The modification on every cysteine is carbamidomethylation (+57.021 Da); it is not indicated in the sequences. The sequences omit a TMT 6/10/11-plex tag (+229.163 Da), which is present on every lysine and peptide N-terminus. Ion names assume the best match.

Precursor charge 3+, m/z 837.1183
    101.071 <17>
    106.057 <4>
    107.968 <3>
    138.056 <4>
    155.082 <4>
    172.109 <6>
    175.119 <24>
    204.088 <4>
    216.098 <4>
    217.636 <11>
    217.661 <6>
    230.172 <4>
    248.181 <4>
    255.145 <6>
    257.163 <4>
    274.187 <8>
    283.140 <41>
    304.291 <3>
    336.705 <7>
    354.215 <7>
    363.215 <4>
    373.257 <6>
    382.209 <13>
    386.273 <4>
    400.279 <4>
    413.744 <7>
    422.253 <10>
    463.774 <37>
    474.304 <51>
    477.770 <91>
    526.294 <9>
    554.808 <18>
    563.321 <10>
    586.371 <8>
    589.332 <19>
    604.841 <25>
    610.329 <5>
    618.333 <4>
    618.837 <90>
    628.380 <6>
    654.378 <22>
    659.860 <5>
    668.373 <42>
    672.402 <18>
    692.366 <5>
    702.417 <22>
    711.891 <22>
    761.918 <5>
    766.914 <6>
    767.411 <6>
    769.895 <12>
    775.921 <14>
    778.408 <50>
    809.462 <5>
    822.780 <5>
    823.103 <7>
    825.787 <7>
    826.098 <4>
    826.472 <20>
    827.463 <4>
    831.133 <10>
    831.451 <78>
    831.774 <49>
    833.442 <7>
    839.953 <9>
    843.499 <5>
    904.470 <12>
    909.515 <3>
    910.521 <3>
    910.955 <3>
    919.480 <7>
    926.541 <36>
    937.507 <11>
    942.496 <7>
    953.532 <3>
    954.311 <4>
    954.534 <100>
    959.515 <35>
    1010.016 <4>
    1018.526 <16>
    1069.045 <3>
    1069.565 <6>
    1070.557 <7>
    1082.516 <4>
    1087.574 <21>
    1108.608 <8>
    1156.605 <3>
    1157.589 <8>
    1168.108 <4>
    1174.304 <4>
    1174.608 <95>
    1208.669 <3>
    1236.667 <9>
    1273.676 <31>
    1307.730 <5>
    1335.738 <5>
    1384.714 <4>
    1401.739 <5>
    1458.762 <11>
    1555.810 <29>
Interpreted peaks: 175.119 y1 +R; 274.187 y2 +V; 373.257 y3 +V; 474.304 y4 +T; 589.332 y5 +D; 702.417 y6 +L; 831.451 y7 +E; 959.515 y8 +Q; 1087.574 y9 +Q; 1174.608 y10 +S; 1273.676 y11 +V; 1401.739 y12 +Q; 1458.762 y13 +G; 1555.810 y14 +P; 778.408 y14^2; 919.480 y17^2 +PGQ; 386.273 b1 +R; 672.402 b5; 336.705 b5^2; 826.472 b7 +PG; 413.744 b7^2; 954.534 b8 +Q; 477.770 b8^2; 526.294 b9^2 +P; 1108.608 b10 +G; 554.808 b10^2; 1236.667 b11 +Q; 618.837 b11^2; 1335.738 b12 +V; 668.373 b12^2; 711.891 b13^2 +S; 775.921 b14^2 +Q; 839.953 b15^2 +Q; 904.470 b16^2 +E; 1018.526 b18^2 +LD; 1069.045 b19^2 +T; 1168.108 b21^2 +VV; 257.163 y2-17; 942.496 y8-17; 1069.565 y9-18; 1070.557 y9-17; 1156.605 y10-18; 1157.589 y10-17; 1384.714 y12-17; 692.366 y12-18^2; 769.895 y14-17^2; 833.442 y15-18^2; 910.955 y17-17^2; 937.507 b8-17; 610.329 b11-17^2; 659.860 b12-17^2; 766.914 b14-18^2; 767.411 b14-17^2; 1010.016 b18-17^2; 926.541 a8; 1208.669 a11; 155.082 internal PG; 216.098 internal SQ; 283.140 internal PGQ; 382.209 internal PGQV; 101.071 Q immonium; 230.172 whole tag
Interpretation: RGAGTPGQPGQVSQQELDTVVR - firm, 99%
Theoretical neutral mass: 2508.3248 Da
Intensity explained: 80%
Cleavages seen: 17 of 21
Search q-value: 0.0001
Species: Rattus norvegicus
Measured neutral mass: 2508.333 Da

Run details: The sample originates from Rattus norvegicus. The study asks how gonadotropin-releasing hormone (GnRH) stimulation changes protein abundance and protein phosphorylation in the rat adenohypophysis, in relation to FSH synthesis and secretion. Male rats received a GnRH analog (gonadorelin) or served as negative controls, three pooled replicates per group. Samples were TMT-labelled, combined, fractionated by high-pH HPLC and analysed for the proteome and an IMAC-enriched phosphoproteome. Sample conditions: material: adenohypophysis; multiplexed conditions: negative control and GnRH (gonadorelin) treated. Proteins were subjected to digestion with trypsin. Mass spectrometer Q Exactive HF, fragmentation HCD.